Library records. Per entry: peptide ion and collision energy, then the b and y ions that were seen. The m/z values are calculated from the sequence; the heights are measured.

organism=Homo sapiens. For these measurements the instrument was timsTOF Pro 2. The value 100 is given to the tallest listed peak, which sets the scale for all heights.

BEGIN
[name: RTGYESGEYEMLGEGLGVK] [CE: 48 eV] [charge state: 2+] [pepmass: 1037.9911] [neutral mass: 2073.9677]
#m/e  rel_int  label
303.203  89  y3
473.308  79  y5
602.351  53  y6
659.372  94  y7
751.337  54  b7
772.456  83  y8
1032.539  100  y10
1303.526  91  b11
1416.610  53  b12
1602.674  53  b14
END

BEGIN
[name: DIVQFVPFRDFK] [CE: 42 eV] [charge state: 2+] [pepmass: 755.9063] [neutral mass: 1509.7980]
#m/e  rel_int  label
229.118  62  b2
294.181  31  y2
328.187  27  b3
456.245  45  b4
565.309  34  y4
603.314  22  b5
702.382  30  b6
712.378  26  y5
809.430  100  y6
908.499  32  y7
1055.567  54  y8
1102.604  37  b9
1183.626  41  y9
1217.631  25  b10
1282.694  27  y10
END

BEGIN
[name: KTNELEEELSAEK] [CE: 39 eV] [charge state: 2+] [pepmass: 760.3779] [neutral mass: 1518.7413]
#m/e  rel_int  label
547.309  100  y5
676.351  71  y6
715.362  57  b6
805.394  17  y7
844.405  37  b7
934.436  33  y8
1086.531  36  b9
1290.606  13  y11
1373.643  40  b12
1391.654  42  y12
END

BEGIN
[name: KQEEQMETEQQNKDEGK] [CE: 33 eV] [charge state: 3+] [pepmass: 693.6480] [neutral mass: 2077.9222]
#m/e  rel_int  label
576.299  27  y5
774.345  28  b6
818.400  49  y7
873.884  81  b14^2
903.388  69  b7
911.892  86  y15^2
975.921  100  y16^2
END

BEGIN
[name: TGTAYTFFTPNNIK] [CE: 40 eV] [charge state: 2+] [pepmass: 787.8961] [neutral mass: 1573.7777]
#m/e  rel_int  label
260.124  25  b3
260.197  16  y2
331.161  10  b4
374.240  19  y3
488.283  22  y4
494.225  12  b5
585.336  100  y5
595.272  10  b6
686.383  56  y6
742.341  22  b7
833.452  64  y7
889.409  11  b8
980.520  70  y8
990.457  15  b9
1081.568  50  y9
1201.552  13  b11
1244.631  49  y10
1315.668  7  y11
1416.716  17  y12
1428.679  6  b13
END

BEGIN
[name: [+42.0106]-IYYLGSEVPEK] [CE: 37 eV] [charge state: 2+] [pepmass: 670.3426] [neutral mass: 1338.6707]
#m/e  rel_int  label
595.313  79  b4
688.351  55  y6
745.373  83  y7
858.457  87  y8
967.477  100  b8
1021.520  64  y9
END

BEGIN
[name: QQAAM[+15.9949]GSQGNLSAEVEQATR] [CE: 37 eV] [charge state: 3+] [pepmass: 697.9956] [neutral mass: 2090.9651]
#m/e  rel_int  label
257.124  16  b2
328.162  56  b3
347.204  30  y3
399.199  32  b4
475.262  38  y4
546.234  31  b5
603.256  24  b6
604.305  100  y5
690.288  38  b7
703.373  36  y6
818.346  22  b8
832.416  25  y7
875.368  31  b9
903.453  33  y8
989.411  66  b10
990.485  42  y9
1102.495  19  b11
1103.569  18  y10
1189.527  18  b12
1217.612  27  y11
1274.634  23  y12
1389.606  18  b14
END

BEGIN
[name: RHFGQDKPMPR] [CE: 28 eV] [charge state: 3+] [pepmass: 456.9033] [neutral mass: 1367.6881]
#m/e  rel_int  label
272.172  29  y2
294.167  38  b2
371.175  100  b6^2
435.222  37  b7^2
441.236  28  b3
498.257  41  b4
500.265  36  y4
626.316  49  b5
628.360  25  y5
741.343  67  b6
743.387  35  y6
869.438  36  b7
871.445  27  y7
END

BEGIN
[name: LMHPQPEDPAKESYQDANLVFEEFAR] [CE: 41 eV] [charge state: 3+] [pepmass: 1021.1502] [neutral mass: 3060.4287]
#m/e  rel_int  label
382.191  53  b3
522.267  100  y4
598.309  6  y10^2
687.330  57  b12^2
798.378  47  y6
833.397  45  b7
876.406  32  b15^2
933.920  59  b16^2
948.424  45  b8
969.439  7  b17^2
1026.460  59  b18^2
1083.002  32  b19^2
1124.573  50  y9
1310.638  13  y11
1340.630  45  y23^2
1601.759  42  y13
END

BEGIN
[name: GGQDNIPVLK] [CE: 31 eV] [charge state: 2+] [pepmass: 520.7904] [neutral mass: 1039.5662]
#m/e  rel_int  label
243.109  17  b3
260.197  34  y2
358.136  16  b4
359.265  15  y3
456.318  100  y4
472.179  11  b5
569.402  36  y5
585.263  27  b6
682.315  20  b7
683.445  24  y6
781.384  11  b8
798.472  90  y7
894.468  15  b9
926.531  23  y8
END

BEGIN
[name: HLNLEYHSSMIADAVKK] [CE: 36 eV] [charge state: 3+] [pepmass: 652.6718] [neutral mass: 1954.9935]
#m/e  rel_int  label
251.150  58  b2
374.276  70  y3
454.225  52  b7^2
478.277  68  b4
497.741  44  b8^2
541.257  61  b9^2
560.340  52  y5
593.816  47  y11^2
606.777  58  b10^2
607.320  33  b5
631.377  16  y6
663.319  79  b11^2
675.348  80  y12^2
698.838  57  b12^2
739.869  42  y13^2
744.461  60  y7
756.351  100  b13^2
770.383  75  b6
791.870  58  b14^2
796.411  61  y14^2
841.404  68  b15^2
853.433  31  y15^2
875.502  45  y8
907.442  33  b7
909.975  44  y16^2
962.534  52  y9
994.474  31  b8
1049.566  38  y10
1081.506  74  b9
1186.625  30  y11
1212.547  15  b10
END

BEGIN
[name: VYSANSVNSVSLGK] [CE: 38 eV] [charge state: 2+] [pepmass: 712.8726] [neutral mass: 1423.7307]
#m/e  rel_int  label
263.139  100  b2
350.171  72  b3
404.250  73  y4
535.251  36  b5
590.351  68  y6
622.283  69  b6
704.394  79  y7
803.462  80  y8
890.494  62  y9
922.427  50  b9
1004.537  68  y10
1075.574  50  y11
1108.527  28  b11
1162.606  57  y12
1221.611  32  b12
1325.670  53  y13
END

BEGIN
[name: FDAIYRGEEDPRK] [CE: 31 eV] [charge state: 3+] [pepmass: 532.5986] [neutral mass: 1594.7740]
#m/e  rel_int  label
263.103  24  b2
303.214  30  y2
334.140  32  b3
400.267  100  y3
476.730  16  b8^2
575.286  36  y9^2
631.828  27  y10^2
644.336  22  y5
667.347  53  y11^2
724.860  26  y12^2
725.341  32  b12^2
766.388  56  b6
830.400  31  y7
952.452  26  b8
END

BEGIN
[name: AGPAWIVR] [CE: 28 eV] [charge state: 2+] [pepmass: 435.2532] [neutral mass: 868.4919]
#m/e  rel_int  label
226.119  24  b3
297.156  30  b4
387.271  20  y3
483.235  14  b5
573.351  100  y4
644.388  78  y5
741.441  37  y6
798.462  28  y7
END